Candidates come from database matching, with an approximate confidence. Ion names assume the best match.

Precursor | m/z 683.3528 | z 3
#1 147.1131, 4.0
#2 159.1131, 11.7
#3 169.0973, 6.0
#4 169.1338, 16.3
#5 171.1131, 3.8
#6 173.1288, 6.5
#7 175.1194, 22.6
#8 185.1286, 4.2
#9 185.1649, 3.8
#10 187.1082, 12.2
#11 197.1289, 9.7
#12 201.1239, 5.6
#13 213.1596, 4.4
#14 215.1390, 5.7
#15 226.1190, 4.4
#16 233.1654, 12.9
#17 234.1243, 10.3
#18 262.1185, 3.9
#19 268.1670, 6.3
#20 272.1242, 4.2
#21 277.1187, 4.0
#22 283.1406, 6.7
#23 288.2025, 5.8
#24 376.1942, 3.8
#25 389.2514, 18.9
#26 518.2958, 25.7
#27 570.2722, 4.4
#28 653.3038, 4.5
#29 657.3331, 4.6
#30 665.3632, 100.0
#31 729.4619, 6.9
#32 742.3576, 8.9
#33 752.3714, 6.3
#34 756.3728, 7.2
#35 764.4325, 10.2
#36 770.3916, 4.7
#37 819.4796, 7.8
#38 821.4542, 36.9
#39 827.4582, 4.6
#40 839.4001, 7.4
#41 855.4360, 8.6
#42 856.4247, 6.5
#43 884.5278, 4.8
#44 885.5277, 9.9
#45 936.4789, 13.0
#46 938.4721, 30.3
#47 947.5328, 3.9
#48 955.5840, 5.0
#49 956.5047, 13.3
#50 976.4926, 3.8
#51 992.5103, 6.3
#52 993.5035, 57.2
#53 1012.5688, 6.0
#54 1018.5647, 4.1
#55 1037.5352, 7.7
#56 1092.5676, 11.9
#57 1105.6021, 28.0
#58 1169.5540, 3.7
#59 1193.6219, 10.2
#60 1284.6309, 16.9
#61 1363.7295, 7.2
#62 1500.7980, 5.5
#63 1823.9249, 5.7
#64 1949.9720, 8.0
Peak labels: a2 159.11, b2-H2O 169.10, int(GL) 171.11, int(TV-CO) 173.13, y1 175.12, b2 187.11, int(LT-H2O) 197.13, int(TV) 201.12, int(LT) 215.14, b3-H2O 268.17, int(VGD) 272.12, int(FE) 277.12, y2 288.20, y3 389.25, y4 518.30, y5 665.36, b7 742.36, y6 764.43, y7 821.45, b8 855.44, y8 936.48, b9-H2O 938.47, y9 993.50, b10-H2O 1037.54, y10 1092.57, y11 1193.62, b13 1284.63, y13 1363.73, y14 1500.80
Candidate peptides:
1) VSVFDHGLTVGDGVFETLR [0.99]
Precursor mass error: -0.4 ppm
Cleavages seen: 15 of 18
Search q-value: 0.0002
Order taken from the database: V1-S2, V3-D5

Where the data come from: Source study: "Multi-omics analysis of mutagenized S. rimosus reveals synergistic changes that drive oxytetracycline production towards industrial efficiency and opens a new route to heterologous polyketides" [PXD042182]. The specimen is from Streptomyces rimosus subsp. rimosus. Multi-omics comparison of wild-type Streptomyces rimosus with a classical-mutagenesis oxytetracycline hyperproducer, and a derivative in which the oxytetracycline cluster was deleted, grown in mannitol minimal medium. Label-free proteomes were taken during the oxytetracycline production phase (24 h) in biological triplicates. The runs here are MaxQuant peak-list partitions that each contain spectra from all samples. Sample conditions: material: cells. The proteins had been digested by trypsin. For these measurements the instrument was Q Exactive HF. Multiply charged fragments may be listed at their singly charged m/z, since the data were charge-deconvoluted.